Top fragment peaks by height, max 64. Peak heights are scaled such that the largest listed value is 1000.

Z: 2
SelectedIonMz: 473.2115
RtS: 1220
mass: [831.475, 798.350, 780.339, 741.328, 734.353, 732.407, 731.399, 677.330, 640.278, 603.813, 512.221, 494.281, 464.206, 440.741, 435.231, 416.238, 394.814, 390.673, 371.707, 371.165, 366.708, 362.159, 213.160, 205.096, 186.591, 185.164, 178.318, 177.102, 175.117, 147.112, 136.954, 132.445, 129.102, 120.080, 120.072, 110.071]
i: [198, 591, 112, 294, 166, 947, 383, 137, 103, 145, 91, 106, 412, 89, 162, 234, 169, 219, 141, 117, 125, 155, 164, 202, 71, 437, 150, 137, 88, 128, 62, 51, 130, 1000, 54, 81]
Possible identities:
1. FGTQM[Oxidation]SMK (low, 55%)
2. FGTQMSM[Oxidation]K (low, 45%)
The peaks do not settle the modification site.
Measured neutral mass: 944.408 Da
Peaks accounted for (best match):
y1: 147.112
y4: 512.221
y5: 640.278
y6: 741.328
y6(2+): 371.165
y7: 798.350
b2: 205.096
y1-18: 129.102
y6-64: 677.330
y6-18(2+): 362.159
y7-64: 734.353
y7-18: 780.339
y7-18(2+): 390.673
a2: 177.102
precursor-18(2+): 464.206
imm F: 120.080

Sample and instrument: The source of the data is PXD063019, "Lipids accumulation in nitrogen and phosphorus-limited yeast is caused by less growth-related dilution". Organisms in this study: Yarrowia lipolytica and Rhodotorula toruloides. Recorded for this sample: strain: IFO0880; material: cells; method: label-free data-dependent acquisition, Orbitrap Fusion Lumos. For digestion, trypsin was used. Acquired with HCD fragmentation.